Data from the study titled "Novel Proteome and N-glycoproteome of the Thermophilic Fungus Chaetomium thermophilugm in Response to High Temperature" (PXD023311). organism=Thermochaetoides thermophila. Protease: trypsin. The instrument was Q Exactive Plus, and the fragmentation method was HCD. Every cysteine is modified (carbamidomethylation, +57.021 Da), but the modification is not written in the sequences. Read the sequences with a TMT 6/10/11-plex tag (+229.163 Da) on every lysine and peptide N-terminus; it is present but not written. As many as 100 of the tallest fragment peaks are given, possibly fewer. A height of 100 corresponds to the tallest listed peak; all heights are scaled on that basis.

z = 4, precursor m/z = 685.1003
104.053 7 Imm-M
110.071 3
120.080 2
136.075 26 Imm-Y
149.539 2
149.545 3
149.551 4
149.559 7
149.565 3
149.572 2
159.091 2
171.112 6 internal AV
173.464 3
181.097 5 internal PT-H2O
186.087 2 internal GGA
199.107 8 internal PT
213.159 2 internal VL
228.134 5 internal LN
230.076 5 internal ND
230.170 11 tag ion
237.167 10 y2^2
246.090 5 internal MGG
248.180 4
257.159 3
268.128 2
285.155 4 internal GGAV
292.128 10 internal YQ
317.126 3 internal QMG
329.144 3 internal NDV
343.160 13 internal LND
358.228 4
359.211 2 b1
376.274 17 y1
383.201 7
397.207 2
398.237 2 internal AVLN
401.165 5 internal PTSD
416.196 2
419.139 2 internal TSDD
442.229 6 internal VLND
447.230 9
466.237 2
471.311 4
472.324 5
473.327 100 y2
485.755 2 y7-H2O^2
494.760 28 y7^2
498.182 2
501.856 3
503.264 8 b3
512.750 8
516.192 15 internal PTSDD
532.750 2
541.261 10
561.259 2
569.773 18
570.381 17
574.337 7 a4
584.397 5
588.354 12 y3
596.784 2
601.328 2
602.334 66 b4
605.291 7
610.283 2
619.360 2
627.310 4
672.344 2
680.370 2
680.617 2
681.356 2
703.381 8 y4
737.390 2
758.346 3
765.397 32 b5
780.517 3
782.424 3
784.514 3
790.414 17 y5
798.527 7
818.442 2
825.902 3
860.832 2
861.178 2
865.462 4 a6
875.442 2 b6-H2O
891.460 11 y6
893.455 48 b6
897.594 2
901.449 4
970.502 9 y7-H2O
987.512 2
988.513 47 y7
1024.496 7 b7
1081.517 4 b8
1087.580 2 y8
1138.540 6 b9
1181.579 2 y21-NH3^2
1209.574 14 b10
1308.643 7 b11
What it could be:
#1 ESGVYQMGGAVLNDVPTSDDPK | 99%
Elemental formula: C112[13C]8H191N27[15N]2O41S | Monoisotopic mass: 2736.3682 Da | Matched intensity: 75% | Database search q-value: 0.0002 | Protein: C2H2-type domain-containing protein (CTHT_0063690, G0SEG7) | Precursor neutral mass: 2736.372 Da | Order taken from the database: S2-G3, L12-D14
Likely interfering peptide: QLITIPPK, charge 2, m/z 684.45; its peaks: b2 471.311, y3 570.381, b3 584.397, y5 784.514, b5 798.527, y6 897.594